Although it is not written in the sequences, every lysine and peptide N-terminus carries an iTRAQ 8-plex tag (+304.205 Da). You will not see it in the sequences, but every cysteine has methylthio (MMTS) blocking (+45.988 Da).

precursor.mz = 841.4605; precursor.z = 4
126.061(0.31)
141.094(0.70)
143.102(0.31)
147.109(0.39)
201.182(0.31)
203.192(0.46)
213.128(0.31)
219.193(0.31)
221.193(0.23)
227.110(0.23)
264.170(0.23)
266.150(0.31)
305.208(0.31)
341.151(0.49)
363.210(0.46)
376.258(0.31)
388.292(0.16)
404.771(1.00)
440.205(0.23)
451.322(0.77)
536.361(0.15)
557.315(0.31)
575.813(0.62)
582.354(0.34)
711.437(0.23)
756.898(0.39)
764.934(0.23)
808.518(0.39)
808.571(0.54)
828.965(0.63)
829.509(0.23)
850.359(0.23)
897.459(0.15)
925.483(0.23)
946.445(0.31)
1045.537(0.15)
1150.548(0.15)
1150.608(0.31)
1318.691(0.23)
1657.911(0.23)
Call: AKPPPGGGEQEPPPPPAPQDVEMK
Est. probability: 0.90
Elemental formula: C129[13C]21H240N37[15N]3O44S
Theoretical neutral mass: 3361.8108 Da
Precursor mass error: +0.6 ppm
Explained intensity: 37%
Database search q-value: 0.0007
Fragment ions: PPA internal 266.150; cleaved tag 305.208; b2 2+ 404.771; y1 451.322; y7 2+ 575.813; y2 582.354; y11 2+ 756.898; b11 2+ 828.965; y5 925.483; y7 1150.608; y9 1318.691

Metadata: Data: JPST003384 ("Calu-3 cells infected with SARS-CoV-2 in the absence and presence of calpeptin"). The sample analysed here came from Homo sapiens. Conditions of this sample: strain: Calu-3; material: cells. Digestion: trypsin. Instrument | TripleTOF 5600.